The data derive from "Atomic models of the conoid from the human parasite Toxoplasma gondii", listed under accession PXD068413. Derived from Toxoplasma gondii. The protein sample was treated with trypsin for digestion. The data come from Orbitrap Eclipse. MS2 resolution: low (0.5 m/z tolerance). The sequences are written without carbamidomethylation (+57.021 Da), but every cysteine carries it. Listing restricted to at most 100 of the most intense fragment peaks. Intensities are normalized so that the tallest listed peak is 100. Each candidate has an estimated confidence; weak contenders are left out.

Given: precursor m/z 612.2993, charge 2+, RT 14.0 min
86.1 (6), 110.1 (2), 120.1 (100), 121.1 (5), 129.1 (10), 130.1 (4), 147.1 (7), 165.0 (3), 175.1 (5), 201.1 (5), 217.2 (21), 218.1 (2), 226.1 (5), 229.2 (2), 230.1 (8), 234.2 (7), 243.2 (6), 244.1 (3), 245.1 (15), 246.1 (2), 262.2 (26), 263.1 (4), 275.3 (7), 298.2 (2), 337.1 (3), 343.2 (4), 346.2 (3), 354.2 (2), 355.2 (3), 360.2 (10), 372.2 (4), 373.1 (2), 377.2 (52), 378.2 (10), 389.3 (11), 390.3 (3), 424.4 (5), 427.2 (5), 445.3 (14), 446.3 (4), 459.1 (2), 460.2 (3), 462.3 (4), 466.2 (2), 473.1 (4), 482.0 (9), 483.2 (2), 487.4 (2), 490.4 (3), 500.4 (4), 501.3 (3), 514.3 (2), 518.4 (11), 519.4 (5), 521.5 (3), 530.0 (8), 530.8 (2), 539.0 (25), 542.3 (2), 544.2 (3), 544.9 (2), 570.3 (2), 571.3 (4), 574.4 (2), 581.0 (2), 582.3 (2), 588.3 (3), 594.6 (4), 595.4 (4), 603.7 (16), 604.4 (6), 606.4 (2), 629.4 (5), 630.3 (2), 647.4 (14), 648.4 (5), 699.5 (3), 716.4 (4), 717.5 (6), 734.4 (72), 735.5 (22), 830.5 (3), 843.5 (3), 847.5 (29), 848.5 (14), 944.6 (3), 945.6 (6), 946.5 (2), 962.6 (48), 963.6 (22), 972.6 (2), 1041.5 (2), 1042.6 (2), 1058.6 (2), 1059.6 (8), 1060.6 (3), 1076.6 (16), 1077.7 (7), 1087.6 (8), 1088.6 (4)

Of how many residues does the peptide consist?
It has 10 residues.

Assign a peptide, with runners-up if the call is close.
* FNDLSEENKK (confidence 99%)

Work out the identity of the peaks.
734.4 = y6+ | 377.2 = b3+ | 962.6 = y8+ | 847.5 = y7+ | 262.2 = b2+ | 539.0 = y9++ | 735.5 = y6+ 13C | 963.6 = y8+ 13C | 1076.6 = y9+ | 603.7 = precursor-H2O++ | 245.1 = b2-NH3+ | 848.5 = y7+ 13C | 647.4 = y5+ | 518.4 = y4+ | 389.3 = y3+ | 378.2 = b3+ 13C | 129.1 = y1-H2O+ | 360.2 = b3-NH3+ | 482.0 = y8++ | 530.0 = y9-H2O++ | 1059.6 = b9-H2O+ or y9-NH3+ | 234.2 = a2+ | 275.3 = y2+ | 147.1 = y1+ | 86.1 = L/I immonium | 945.6 = y8-NH3+ | 717.5 = y6-NH3+ | 648.4 = y5+ 13C | 629.4 = y5-H2O+ | 519.4 = y4+ 13C | 716.4 = y6-H2O+ | 462.3 = a4+ | 500.4 = y4-H2O+ | 944.6 = y8-H2O+ | 390.3 = y3+ 13C | 490.4 = b4+ | 830.5 = y7-NH3+ | 946.5 = y8-NH3+ 13C | 1058.6 = y9-H2O+

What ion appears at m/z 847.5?
You are looking at y7+ at m/z 847.5, which corresponds to the last 7 residues (LSEENKK), charge 1+.